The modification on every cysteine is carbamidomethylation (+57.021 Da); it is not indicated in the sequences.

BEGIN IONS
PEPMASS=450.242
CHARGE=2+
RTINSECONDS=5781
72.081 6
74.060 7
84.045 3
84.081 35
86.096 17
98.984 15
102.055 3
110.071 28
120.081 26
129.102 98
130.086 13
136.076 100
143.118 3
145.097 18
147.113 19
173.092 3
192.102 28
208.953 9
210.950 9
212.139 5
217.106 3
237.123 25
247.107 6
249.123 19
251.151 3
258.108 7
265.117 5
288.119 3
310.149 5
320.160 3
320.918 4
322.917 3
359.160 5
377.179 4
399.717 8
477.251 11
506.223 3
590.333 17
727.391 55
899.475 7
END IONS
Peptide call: TAHLCGIK
How sure: almost certain
Formula: C38H66N12O11S
Theoretical neutral mass: 898.4695 Da
Protein: Cyclic dehypoxanthine futalosine synthase (mqnC, A0A1A9H8C2)
Location: 189-196
Protein's organism: Helicobacter pylori
Observed mass: 898.469 Da
Residues the ladder does not order: C5-I7
Assignments: y1-18 = 129.10 | y6 = 727.39 | imm K-17 = 84.08 | imm H = 110.07 | y1 = 147.11 | a2 = 145.10 | imm L/I = 86.10 | y5 = 590.33 | y1-17 = 130.09 | y4 = 477.25 | y7^2 = 399.72 | a1 = 74.06 | p = 899.48 | b3 = 310.15 | b2 = 173.09

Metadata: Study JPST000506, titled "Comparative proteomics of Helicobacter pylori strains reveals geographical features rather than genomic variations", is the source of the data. Sample conditions: organism: Helicobacter pylori. Peptides were generated by digestion with trypsin.